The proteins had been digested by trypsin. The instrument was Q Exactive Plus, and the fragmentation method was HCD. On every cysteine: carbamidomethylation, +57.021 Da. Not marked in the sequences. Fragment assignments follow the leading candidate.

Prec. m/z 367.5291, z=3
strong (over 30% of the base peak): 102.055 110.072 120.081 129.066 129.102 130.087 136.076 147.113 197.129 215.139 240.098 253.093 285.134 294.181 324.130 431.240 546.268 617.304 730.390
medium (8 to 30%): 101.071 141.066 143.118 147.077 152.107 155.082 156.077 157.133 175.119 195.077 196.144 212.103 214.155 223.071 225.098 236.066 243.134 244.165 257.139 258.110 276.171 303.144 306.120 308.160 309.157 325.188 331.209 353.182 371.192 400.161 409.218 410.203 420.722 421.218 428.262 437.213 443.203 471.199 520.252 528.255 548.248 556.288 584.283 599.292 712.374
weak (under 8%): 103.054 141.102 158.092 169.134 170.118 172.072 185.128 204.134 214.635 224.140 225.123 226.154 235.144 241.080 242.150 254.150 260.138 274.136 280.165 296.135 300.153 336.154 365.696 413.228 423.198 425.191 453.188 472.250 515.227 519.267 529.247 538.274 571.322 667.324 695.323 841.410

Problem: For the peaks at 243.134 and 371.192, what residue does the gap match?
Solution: The two peaks differ by 128.058; this matches glutamine (Q), residue mass 128.059.

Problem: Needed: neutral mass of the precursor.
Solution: First m/z − 1.00728, then × 3: 1099.565 Da.

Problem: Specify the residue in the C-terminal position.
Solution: K = lysine.

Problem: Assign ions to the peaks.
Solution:
- y1+, 147.113
- y2+, 294.181
- y3+, 431.240
- y4+, 546.268
- y5+, 617.304
- y5++, 309.157
- y6+, 730.390
- y6++, 365.696
- b2+, 243.134
- b3+, 371.192
- y1-H2O+, 129.102
- y1-NH3+, 130.087
- y2-H2O+, 276.171
- y3-H2O+, 413.228
- y4-H2O+, 528.255
- y5-H2O+, 599.292
- y5-H2O++, 300.153
- y6-H2O+, 712.374
- y7-H2O++, 420.722
- y7-NH3++, 421.218
- b2-H2O+, 225.123
- b3-H2O+, 353.182
- a2+, 215.139
- int(ADH), 324.130
- int(DHF), 400.161
- int(LADH), 437.213
- int(ADHF), 471.199
- immonium Q, 101.071
- immonium E, 102.055
- immonium H, 110.072
- immonium F, 120.081

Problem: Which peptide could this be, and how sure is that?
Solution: LEQLADHFK
Match confidence: near certain

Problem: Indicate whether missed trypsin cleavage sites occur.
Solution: No, none.

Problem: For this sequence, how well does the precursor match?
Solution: The calculated m/z comes out at 367.5293, for an error of -0.7 ppm.